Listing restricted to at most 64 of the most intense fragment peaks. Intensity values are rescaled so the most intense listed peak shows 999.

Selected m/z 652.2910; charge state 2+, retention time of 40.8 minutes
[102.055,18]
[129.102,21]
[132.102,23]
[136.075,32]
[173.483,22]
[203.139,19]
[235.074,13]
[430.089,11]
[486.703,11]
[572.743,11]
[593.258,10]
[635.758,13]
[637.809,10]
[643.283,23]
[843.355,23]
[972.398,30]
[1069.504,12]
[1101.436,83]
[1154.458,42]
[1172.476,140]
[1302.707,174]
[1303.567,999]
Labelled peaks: 132.102 -> y1; 203.139 -> y2; 1069.504 -> y9; 235.074 -> b2; 593.258 -> b5; 843.355 -> b7; 972.398 -> b8; 486.703 -> b8(2+); 1101.436 -> b9; 1172.476 -> b10; 1154.458 -> b10-18; 643.283 -> precursor-18(2+); 1303.567 -> precursor; 102.055 -> E immonium; 136.075 -> Y immonium
Putative peptide: SM(ox)KETSYEEAL
Assignment confidence: 99%
Modified residues: oxidation on M2
Molecular formula: C54H86N12O23S
Mass error: +1.9 ppm
Share of listed intensity explained: 85%
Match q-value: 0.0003
Species: Homo sapiens
Precursor neutral mass: 1302.567 Da

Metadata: The sample was prepared from Homo sapiens. Sample details: run type: fraction series; strain: SK-N-MC expressing HLA-A*02:01; material: cells; health: Ewing sarcoma; treatment: untreated; extract: HLA class I peptides (bb7.2 immunoprecipitation); fraction: 6. Enzyme field: none; sample not digested. Acquisition instrument: Orbitrap Fusion.